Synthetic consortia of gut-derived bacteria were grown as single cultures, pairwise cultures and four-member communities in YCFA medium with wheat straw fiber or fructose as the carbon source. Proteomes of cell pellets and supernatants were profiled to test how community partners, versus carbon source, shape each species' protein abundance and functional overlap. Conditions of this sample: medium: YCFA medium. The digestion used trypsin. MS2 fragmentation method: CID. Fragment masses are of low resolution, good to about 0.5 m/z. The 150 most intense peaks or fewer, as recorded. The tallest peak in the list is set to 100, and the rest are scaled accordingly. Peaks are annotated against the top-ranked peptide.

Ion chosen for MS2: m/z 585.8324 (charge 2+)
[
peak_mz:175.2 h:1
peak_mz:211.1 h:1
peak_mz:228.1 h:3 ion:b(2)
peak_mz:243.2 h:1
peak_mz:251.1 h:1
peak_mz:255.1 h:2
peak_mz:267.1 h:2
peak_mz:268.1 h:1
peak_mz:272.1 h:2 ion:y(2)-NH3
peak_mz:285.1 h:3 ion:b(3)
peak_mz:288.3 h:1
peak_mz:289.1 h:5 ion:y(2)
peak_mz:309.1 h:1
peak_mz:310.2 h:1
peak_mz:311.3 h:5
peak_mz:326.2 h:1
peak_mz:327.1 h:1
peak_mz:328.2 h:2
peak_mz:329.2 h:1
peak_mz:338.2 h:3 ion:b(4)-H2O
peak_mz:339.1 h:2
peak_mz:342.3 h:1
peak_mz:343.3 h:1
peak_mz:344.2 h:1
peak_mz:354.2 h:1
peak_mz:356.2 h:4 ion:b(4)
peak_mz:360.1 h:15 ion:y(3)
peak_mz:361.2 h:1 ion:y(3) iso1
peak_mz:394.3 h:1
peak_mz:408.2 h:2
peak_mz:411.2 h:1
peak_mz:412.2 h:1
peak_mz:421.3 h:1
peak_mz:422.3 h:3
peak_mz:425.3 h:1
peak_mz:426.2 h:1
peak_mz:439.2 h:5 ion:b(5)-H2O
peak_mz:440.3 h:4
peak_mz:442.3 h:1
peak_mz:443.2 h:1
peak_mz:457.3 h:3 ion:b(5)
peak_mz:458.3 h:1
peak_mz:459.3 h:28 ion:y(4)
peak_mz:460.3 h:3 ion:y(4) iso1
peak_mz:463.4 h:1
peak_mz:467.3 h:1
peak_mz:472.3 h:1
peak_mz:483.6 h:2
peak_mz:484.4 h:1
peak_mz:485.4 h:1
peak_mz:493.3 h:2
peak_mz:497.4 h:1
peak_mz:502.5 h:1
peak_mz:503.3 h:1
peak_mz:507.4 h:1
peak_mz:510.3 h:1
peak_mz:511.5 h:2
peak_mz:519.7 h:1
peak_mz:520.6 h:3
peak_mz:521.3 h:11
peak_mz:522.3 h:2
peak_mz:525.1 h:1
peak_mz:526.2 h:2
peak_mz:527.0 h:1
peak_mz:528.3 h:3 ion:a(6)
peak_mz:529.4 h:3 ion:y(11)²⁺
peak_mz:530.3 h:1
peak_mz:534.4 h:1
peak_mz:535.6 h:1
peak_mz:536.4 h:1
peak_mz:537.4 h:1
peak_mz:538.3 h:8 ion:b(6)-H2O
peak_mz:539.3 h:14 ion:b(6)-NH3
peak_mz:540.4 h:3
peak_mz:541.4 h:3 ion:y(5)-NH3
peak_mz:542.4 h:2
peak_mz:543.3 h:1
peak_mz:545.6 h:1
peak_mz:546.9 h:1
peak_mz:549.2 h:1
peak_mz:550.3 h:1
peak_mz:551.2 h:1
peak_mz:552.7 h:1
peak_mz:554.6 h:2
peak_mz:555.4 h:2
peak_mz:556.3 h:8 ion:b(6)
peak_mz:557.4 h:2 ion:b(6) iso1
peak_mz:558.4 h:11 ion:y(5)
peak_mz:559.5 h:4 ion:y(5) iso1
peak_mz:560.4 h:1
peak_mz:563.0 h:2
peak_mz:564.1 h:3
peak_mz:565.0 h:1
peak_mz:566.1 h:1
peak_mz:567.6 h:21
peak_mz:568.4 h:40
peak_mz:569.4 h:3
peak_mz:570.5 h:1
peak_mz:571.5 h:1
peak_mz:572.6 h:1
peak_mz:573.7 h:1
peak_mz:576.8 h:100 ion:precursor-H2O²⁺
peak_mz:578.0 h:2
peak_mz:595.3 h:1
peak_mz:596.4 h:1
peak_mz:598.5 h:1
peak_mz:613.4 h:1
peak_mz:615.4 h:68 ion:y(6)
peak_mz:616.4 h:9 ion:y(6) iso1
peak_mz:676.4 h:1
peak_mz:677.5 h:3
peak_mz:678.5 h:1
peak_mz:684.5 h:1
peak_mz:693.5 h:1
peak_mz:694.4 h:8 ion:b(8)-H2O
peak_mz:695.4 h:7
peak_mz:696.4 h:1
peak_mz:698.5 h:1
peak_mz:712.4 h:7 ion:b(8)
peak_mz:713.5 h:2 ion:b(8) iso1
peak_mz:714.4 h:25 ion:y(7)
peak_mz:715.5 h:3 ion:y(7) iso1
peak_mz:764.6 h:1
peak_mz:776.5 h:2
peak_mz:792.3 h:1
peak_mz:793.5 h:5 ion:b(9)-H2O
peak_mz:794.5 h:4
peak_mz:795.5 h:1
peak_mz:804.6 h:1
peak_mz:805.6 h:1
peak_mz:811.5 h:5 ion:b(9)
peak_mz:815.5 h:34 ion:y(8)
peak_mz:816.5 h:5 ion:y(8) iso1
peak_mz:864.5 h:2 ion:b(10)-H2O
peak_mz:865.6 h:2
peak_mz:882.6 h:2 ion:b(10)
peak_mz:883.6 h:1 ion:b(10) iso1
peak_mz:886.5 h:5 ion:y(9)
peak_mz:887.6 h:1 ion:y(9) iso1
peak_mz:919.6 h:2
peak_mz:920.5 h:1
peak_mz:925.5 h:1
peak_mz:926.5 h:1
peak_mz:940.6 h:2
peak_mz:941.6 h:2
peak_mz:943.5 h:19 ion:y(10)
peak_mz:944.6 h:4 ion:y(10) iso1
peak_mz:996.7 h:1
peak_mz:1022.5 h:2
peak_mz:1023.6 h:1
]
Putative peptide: LNGATVGVVANR
Probability correct: 99%
Modifications: none | Calculated mass: 1169.6517 Da | Bonds covered: 10 of 11 | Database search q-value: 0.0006 | Measured neutral mass: 1169.650 Da